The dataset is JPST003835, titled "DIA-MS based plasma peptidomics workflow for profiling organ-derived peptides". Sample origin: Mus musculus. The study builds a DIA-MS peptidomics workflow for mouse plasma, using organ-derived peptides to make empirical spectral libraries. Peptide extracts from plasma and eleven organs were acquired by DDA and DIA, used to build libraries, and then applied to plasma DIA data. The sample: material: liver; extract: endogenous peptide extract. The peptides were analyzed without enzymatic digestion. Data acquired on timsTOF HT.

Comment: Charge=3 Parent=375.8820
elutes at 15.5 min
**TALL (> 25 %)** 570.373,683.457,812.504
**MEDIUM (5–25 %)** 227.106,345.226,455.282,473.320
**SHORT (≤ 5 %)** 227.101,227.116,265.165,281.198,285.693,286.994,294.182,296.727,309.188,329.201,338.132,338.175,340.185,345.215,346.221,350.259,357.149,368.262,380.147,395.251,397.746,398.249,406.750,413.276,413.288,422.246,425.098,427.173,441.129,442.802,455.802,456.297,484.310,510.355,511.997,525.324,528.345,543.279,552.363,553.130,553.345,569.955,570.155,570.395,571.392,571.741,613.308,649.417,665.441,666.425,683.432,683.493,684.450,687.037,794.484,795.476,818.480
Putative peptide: SEPEIPKGIR (confidence 99%)
Modifications: none; Calculated mass: 1124.6190 Da; Mass error: +4.6 ppm; Intensity explained: 69%; Protein's organism: Mus musculus; Measured neutral mass: 1124.624 Da
Annotation: 227.101 (int EP); 285.693 (y_5++); 340.185 (int PEI); 345.226 (y_3); 397.746 (y_7-H2O++); 406.750 (y_7++); 455.282 (y_8++); 456.297 (y_4-NH3); 473.320 (y_4); 553.345 (y_5-NH3); 570.373 (y_5); 666.425 (y_6-NH3); 683.457 (y_6); 794.484 (y_7-H2O); 795.476 (y_7-NH3); 812.504 (y_7)